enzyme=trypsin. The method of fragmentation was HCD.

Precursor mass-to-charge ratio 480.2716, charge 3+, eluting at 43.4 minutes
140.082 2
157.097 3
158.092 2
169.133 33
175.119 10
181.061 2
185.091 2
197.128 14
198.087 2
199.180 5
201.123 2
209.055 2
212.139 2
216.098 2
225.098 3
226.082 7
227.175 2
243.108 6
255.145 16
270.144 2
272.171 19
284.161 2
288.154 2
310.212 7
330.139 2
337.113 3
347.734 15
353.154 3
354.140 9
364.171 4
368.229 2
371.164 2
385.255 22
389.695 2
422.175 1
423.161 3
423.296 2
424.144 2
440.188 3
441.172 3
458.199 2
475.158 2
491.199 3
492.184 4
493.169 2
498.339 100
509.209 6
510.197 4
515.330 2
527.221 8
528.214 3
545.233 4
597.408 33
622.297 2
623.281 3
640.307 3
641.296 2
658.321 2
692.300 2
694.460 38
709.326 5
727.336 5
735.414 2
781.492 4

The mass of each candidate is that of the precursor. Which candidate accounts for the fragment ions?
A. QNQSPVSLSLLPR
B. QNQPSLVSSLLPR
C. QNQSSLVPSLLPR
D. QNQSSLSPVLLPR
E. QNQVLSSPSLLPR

Option D, QNQSSLSPVLLPR. Matched b and y ion counts: 7 for A, 6 for B, 10 for C, 13 for D and 6 for E.

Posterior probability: 99%
Annotated peaks:
m/z 157.097: int SP-CO
m/z 158.092: y1-NH3
m/z 169.133: int PV-CO
m/z 175.119: y1
m/z 185.091: int SP
m/z 197.128: int PV
m/z 198.087: int QS-H2O
m/z 199.180: int LL-CO
m/z 201.123: int SL
m/z 216.098: int QS
m/z 225.098: b2-H2O
m/z 226.082: b2-NH3
m/z 227.175: int LL
m/z 243.108: b2
m/z 255.145: y2-NH3
m/z 270.144: int SSL-H2O
m/z 272.171: y2
m/z 284.161: int SPV
m/z 288.154: int SSL
m/z 310.212: int PVL
m/z 330.139: int NQS
m/z 347.734: y6^2
m/z 353.154: b3-H2O
m/z 354.140: b3-NH3
m/z 368.229: y3-NH3
m/z 371.164: b3
m/z 385.255: y3
m/z 423.296: int PVLL
m/z 440.188: b4-H2O
m/z 441.172: b4-NH3
m/z 458.199: b4
m/z 498.339: y4
m/z 527.221: b5-H2O
m/z 545.233: b5
m/z 597.408: y5
m/z 640.307: b6-H2O
m/z 658.321: b6
m/z 694.460: y6
m/z 727.336: b7-H2O
m/z 781.492: y7